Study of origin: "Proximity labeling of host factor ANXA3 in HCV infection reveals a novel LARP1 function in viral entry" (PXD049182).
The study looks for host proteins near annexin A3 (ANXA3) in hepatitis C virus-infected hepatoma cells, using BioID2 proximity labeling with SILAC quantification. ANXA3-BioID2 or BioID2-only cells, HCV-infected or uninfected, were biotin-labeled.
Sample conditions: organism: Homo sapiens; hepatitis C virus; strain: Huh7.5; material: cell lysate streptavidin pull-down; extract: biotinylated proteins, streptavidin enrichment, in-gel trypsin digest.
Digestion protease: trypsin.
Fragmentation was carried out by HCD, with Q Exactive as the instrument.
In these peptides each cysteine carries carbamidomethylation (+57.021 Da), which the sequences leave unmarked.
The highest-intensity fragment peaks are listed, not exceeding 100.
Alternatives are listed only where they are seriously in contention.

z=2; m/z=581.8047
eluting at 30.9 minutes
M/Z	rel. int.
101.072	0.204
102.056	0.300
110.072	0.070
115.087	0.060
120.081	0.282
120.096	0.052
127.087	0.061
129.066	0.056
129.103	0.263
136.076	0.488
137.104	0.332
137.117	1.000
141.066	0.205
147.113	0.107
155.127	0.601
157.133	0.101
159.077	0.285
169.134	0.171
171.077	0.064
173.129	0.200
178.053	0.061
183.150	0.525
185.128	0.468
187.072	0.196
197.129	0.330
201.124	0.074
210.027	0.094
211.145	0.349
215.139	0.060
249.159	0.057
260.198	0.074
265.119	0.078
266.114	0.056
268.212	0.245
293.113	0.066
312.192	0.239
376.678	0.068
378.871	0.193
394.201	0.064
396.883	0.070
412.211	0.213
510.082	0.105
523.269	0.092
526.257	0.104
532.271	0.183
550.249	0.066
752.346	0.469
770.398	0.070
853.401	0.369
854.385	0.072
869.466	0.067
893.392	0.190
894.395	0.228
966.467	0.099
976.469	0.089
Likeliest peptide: VPITPENPCK[Label:13C(6)15N(2)]
Reliability: 99%
Mods: a heavy SILAC label on K10 | Elemental formula: C44[13C]6H83N11[15N]2O16S | Theoretical neutral mass: 1161.5943 Da | Explained intensity: 40% | Bond coverage: 7 of 9 | Protein: ORC ubiquitin ligase 1 (OBI1, Q5W0B1) | Protein positions: 57-66 | Measured neutral mass: 1161.595 Da | Order taken from the database: P5-E6, P8-C9
Fragment assignments: 155.127 [y1 +K[Label:13C(6)15N(2)]], 412.211 [y3 +PC], 526.257 [y4 +N], 752.346 [y6 +PE], 376.678 [y6++], 853.401 [y7 +T], 966.467 [y8 +I], 532.271 [y9++ +P], 197.129 [b2 +VP], 137.117 [y1-H2O], 394.201 [y3-H2O], 523.269 [y9-H2O++], 169.134 [a2], 312.192 [internal PIT], 102.056 [imm E]